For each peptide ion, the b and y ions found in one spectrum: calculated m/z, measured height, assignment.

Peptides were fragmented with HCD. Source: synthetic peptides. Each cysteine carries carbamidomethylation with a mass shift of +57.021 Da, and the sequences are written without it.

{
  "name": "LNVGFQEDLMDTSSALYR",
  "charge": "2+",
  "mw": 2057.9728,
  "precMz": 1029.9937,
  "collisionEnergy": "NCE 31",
  "peakList": [[175.119,23,"y1"],[228.134,100,"b2"],[327.203,12,"b3"],[338.182,18,"y2"],[384.224,7,"b4"],[451.266,14,"y3"],[522.303,15,"y4"],[531.293,8,"b5"],[609.336,12,"y5"],[696.367,20,"y6"],[788.394,5,"b7"],[797.415,74,"y7"],[912.442,57,"y8"],[1043.483,67,"y9"],[1156.567,45,"y10"],[1271.594,50,"y11"],[1400.636,68,"y12"],[1528.695,39,"y13"],[1675.763,17,"y14"],[1732.785,42,"y15"]]
}

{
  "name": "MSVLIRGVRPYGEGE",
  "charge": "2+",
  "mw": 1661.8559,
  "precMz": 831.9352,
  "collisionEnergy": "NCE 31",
  "peakList": [[148.060,10,"y1"],[205.082,17,"y2"],[219.080,18,"b2"],[318.148,45,"b3"],[391.146,10,"y4"],[431.232,29,"b4"],[506.808,24,"b9^2"],[544.316,6,"b5"],[555.334,4,"b10^2"],[636.866,7,"b11^2"],[651.262,74,"y6"],[665.377,9,"b12^2"],[673.365,8,"y12^2"],[700.417,30,"b6"],[722.899,16,"y13^2"],[729.898,100,"b13^2"],[758.409,28,"b14^2"],[766.415,6,"y14^2"],[807.363,18,"y7"],[856.507,12,"b8"],[906.432,8,"y8"],[963.453,62,"y9"],[1012.608,27,"b9"]]
}

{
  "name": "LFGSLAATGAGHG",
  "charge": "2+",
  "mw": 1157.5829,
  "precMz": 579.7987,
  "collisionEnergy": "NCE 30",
  "peakList": [[213.098,16,"y2"],[261.160,44,"b2"],[270.120,17,"y3"],[318.181,16,"b3"],[341.157,7,"y4"],[398.178,26,"y5"],[405.213,14,"b4"],[499.226,34,"y6"],[518.297,3,"b5"],[523.257,6,"y12^2"],[570.263,53,"y7"],[589.334,2,"b6"],[641.300,70,"y8"],[754.384,25,"y9"],[841.416,15,"y10"],[898.438,100,"y11"],[1045.506,15,"y12"]]
}

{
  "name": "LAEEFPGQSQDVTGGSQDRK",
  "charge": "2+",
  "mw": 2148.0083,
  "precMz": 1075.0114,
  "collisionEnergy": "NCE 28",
  "peakList": [[303.214,25,"y2"],[443.214,25,"b4"],[590.282,17,"b5"],[747.374,17,"y7"],[780.374,100,"y15^2"],[848.422,17,"y8"],[853.908,50,"y16^2"],[872.415,8,"b8"],[918.430,17,"y17^2"],[947.490,25,"y9"],[982.951,17,"y18^2"],[1062.517,8,"y10"],[1277.608,17,"y12"],[1559.741,33,"y15"]]
}

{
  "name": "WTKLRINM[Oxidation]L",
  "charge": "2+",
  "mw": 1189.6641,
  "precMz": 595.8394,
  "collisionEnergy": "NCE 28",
  "peakList": [[132.102,6,"y1"],[279.137,15,"y2"],[288.134,32,"b2"],[393.180,9,"y3"],[416.229,6,"b3"],[452.276,56,"y7^2"],[456.774,9,"b7^2"],[502.800,41,"y8^2"],[529.313,9,"b4"],[530.292,44,"b8^2"],[662.365,32,"y5"],[685.414,12,"b5"],[775.449,74,"y6"],[798.498,15,"b6"],[903.544,100,"y7"],[912.541,21,"b7"],[1004.592,65,"y8"]]
}

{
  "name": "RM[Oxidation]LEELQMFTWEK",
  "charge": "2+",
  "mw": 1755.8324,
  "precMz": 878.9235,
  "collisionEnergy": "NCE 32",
  "peakList": [[147.113,75,"y1"],[276.155,75,"y2"],[458.731,14,"b7^2"],[462.235,100,"y3"],[524.252,18,"b8^2"],[563.282,79,"y4"],[675.313,16,"b5"],[710.351,16,"y5"],[788.397,16,"b6"],[841.391,13,"y6"],[916.456,61,"b7"],[1047.496,67,"b8"],[1194.565,46,"b9"],[1295.612,47,"b10"]]
}

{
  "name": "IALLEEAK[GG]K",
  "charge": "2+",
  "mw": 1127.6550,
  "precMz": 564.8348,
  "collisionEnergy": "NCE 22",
  "peakList": [[147.113,16,"y1"],[185.128,59,"b2"],[298.213,58,"b3"],[389.251,28,"y2"],[411.297,19,"b4"],[460.288,11,"y3"],[472.774,71,"y7^2"],[508.293,21,"y8^2"],[540.339,11,"b5"],[589.330,37,"y4"],[669.382,5,"b6"],[718.373,100,"y5"],[740.419,7,"b7"],[831.457,77,"y6"],[944.541,78,"y7"],[982.557,17,"b8"],[1015.578,21,"y8"]]
}

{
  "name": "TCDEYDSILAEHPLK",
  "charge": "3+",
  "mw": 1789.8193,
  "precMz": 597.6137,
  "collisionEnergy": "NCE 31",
  "peakList": [[147.113,13,"y1"],[260.197,4,"y2"],[262.086,25,"b2"],[347.698,5,"y6^2"],[357.250,53,"y3"],[377.113,13,"b3"],[404.240,20,"y7^2"],[494.309,24,"y4"],[504.298,3,"y9^2"],[506.155,16,"b4"],[561.811,3,"y10^2"],[623.351,23,"y5"],[643.343,6,"y11^2"],[669.218,8,"b5"],[694.388,91,"y6"],[707.864,3,"y12^2"],[765.378,10,"y13^2"],[784.245,12,"b6"],[807.472,100,"y7"],[845.393,3,"y14^2"],[871.277,16,"b7"],[920.556,11,"y8"],[1007.588,11,"y9"],[1122.615,11,"y10"],[1285.679,4,"y11"]]
}

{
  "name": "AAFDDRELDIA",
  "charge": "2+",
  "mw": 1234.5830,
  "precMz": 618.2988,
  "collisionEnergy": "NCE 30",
  "peakList": [[143.081,15,"b2"],[203.139,14,"y2"],[290.150,2,"b3"],[403.177,1,"b7^2"],[405.177,1,"b4"],[517.233,10,"b9^2"],[676.305,1,"b6"],[716.394,2,"y6"],[805.348,6,"b7"],[831.421,6,"y7"],[918.432,8,"b8"],[946.448,16,"y8"],[1033.458,100,"b9"],[1093.516,17,"y9"],[1146.543,3,"b10"],[1164.553,1,"y10"]]
}